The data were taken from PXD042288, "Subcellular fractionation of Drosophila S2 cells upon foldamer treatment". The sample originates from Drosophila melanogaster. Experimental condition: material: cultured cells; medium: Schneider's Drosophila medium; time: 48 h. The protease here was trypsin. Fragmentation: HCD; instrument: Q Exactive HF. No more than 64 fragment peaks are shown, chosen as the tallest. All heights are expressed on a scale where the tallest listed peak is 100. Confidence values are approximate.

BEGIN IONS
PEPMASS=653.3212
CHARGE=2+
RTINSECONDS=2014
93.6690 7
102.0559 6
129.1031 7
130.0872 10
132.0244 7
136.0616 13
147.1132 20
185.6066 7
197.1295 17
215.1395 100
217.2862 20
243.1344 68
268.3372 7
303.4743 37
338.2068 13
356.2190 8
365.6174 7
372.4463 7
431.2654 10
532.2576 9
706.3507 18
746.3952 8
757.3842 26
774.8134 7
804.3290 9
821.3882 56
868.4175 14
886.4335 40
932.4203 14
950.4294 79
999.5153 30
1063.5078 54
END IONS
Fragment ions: a1 102.0559; y1-H2O 129.1031; y1-NH3 130.0872; y1 147.1132; a2 215.1395; b2 243.1344; b3-H2O 338.2068; b3 356.2190; y4 431.2654; y9^2+ 532.2576; y6 706.3507; y7-CH4SO 757.3842; y7 821.3882; y8-CH4SO 886.4335; y8-H2O 932.4203; y8 950.4294; y9-CH4SO 999.5153; y9 1063.5078
Best candidate: EIIEDM[+15.9949]QNGIK (0.99)
Modifications: oxidation on M6
Elemental formula: C54H92N14O21S
Explained intensity: 77%
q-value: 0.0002
Protein match: LP03547p (Srlp, Q9VG69)
Position in protein: 282-292
Taxon: Drosophila melanogaster
Precursor neutral mass: 1304.628 Da
Order not fixed by the main ion series: E1-I2, M6-Q7, N8-I10